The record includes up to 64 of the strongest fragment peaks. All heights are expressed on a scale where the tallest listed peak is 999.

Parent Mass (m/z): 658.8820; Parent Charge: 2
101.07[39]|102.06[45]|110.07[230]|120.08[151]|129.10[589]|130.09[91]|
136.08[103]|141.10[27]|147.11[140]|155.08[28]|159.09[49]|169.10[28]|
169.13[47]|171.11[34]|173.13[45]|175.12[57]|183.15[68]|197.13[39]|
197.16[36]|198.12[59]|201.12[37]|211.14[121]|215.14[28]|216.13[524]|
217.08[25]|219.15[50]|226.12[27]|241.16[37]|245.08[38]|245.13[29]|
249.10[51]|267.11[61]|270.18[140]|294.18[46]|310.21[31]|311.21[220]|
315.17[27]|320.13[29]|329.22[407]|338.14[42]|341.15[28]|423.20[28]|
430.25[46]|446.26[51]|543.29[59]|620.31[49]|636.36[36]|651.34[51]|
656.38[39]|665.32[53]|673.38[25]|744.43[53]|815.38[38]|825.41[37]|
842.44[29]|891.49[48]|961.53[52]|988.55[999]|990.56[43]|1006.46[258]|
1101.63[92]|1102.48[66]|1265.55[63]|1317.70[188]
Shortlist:
1. SKIPFANILGEK (confident)
Monoisotopic mass: 1315.7500 Da | Matched intensity: 61% | Cleavages seen: 7 of 11 | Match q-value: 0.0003 | Protein match: Rieske domain-containing protein (NEMVEDRAFT_v1g86396, A7RMA2) | Protein positions: 299-310 | Precursor neutral mass: 1315.749 Da
Fragment ions:
988.55	y9+
129.10	y1-H2O+
216.13	b2+
329.22	b3+
311.21	b3-H2O+
120.08	immonium F
147.11	y1+
211.14	int(IP)
1101.63	y10+
130.09	y1-NH3+
183.15	int(IP-CO)
198.12	b2-H2O+
543.29	int(PFANI)
744.43	y7+
446.26	y4+
891.49	y8+
102.06	immonium E
656.38	int(PFANIL)
171.11	int(LG)
245.13	int(PF)
315.17	y3-H2O+
673.38	y6+

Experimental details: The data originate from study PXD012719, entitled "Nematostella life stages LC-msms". Sample source (organism): Nematostella vectensis. The peptides result from digestion with trypsin. What were the spectra measured on? Q Exactive. Where isotope peaks gave a fragment's charge, it was converted to its singly charged m/z.